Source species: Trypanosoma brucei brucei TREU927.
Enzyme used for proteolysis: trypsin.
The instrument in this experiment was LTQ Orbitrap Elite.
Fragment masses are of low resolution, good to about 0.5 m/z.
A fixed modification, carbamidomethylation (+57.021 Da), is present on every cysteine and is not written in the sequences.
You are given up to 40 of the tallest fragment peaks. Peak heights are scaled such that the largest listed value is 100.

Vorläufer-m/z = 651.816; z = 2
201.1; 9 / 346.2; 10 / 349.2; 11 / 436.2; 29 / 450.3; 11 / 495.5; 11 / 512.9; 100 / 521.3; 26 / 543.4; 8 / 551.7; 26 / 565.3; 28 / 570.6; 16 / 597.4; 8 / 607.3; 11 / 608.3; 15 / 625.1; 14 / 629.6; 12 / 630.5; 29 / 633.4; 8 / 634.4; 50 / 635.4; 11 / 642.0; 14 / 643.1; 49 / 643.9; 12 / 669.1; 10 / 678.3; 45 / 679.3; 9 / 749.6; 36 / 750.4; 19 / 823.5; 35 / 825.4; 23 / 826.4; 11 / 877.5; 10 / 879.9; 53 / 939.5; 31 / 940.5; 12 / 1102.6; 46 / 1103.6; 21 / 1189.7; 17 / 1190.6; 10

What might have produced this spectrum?
ISYNFLESSDK - 99%

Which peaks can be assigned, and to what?
* 349.2 = y3
* 436.2 = y4
* 565.3 = y5
* 678.3 = y6
* 825.4 = y7
* 939.5 = y8
* 1102.6 = y9
* 551.7 = y9²⁺
* 1189.7 = y10
* 201.1 = b2
* 346.2 = b3-H2O
* 607.3 = b5-H2O
* 608.3 = b5-NH3
* 450.3 = a4
* 643.1 = prec-H2O²⁺
* 679.3 = y6 13C
* 826.4 = y7 13C
* 940.5 = y8 13C
* 1103.6 = y9 13C
* 1190.6 = y10 13C

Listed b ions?
b2.

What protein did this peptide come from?
Cyclophilin-like protein, putative (Tb09.211.4880, Q38D22), residues 347 to 357.